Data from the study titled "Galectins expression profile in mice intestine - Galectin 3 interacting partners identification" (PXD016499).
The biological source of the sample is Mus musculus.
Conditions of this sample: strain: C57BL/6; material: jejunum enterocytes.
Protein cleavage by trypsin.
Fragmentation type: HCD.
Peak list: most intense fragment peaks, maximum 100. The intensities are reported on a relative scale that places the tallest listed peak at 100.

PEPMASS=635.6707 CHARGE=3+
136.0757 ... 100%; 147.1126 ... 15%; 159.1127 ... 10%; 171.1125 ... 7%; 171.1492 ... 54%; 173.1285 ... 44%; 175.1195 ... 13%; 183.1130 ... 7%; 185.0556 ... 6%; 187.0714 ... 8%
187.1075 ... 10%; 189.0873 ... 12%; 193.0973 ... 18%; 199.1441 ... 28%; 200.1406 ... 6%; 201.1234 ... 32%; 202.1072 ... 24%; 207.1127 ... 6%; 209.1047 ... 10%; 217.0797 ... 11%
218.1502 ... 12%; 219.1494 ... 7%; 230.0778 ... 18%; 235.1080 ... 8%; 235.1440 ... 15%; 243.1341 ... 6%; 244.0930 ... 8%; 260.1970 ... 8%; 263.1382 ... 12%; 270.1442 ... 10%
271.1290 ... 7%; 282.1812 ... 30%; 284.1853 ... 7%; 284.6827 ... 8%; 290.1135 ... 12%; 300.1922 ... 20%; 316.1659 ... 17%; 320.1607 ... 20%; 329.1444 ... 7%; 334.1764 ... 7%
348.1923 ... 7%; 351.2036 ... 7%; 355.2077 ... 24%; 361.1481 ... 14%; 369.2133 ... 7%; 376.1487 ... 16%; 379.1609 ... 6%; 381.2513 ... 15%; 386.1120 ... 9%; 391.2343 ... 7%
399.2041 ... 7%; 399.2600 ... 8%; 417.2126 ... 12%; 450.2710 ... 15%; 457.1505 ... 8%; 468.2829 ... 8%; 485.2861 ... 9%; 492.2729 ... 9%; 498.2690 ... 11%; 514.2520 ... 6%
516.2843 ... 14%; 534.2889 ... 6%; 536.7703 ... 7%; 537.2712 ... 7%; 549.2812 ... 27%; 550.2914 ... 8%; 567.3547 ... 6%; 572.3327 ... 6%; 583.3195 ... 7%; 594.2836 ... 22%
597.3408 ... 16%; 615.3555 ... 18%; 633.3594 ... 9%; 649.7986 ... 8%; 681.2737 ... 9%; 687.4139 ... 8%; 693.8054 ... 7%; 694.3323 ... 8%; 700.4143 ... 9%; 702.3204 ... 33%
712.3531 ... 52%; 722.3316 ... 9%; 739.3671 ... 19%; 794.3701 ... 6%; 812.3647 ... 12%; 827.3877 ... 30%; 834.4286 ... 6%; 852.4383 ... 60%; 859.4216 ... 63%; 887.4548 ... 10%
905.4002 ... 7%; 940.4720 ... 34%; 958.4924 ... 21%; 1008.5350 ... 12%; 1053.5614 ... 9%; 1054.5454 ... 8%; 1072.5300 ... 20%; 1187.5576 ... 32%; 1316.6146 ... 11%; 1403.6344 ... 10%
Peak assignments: {"147.11": "y1", "243.13": "a2", "260.20": "y2", "271.13": "b2", "583.32": "y5", "722.33": "b6-NH3", "739.37": "b6", "827.39": "y7", "834.43": "b7-H2O", "852.44": "b7", "940.47": "y8", "1053.56": "y9"}
Ranked matches:
1. (+42.01)-DLKPENILLDEEGHIK, 85%
Chemical formula: C84H137N21O29
Error: +0.6 ppm
Bonds covered: 8 of 15
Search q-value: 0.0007
Stretches of unproven order: D1-L2, K3-N6, D10-E11, E12-H14